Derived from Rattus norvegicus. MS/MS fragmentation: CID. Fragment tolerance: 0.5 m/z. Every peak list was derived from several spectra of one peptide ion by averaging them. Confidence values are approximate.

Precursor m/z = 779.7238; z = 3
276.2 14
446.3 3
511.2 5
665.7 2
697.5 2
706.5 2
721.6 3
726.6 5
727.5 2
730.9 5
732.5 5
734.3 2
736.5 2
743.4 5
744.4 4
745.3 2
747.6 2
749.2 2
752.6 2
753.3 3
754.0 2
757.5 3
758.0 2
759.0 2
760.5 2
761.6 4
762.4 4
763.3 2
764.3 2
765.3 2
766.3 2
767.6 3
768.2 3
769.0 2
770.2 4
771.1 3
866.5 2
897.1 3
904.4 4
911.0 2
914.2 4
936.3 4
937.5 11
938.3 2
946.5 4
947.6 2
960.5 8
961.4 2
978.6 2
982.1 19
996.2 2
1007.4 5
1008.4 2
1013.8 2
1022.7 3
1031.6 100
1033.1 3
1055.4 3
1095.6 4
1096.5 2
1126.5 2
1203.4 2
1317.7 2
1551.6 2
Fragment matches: 276.2 -> y2, 446.3 -> y4, 511.2 -> b6, 743.4 -> y7-NH3, 897.1 -> b19 2+, 914.2 -> y18 2+, 936.3 -> b10, 937.5 -> b20-H2O 2+, 946.5 -> b20 2+, 978.6 -> y19 2+, 982.1 -> b21 2+, 1007.4 -> b11, 1008.4 -> b11 13C, 1031.6 -> b22 2+, 1095.6 -> b23 2+
Assignment: AAPAAEPQAEAPVASSEQSVAVKE
Probability: 90%
Molecular formula: C99H161N27O38 | Calculated mass: 2336.1496 Da | Bonds covered: 9 of 23 | Order not shown by the fragments: A1-A5, P7-E10, P12-S19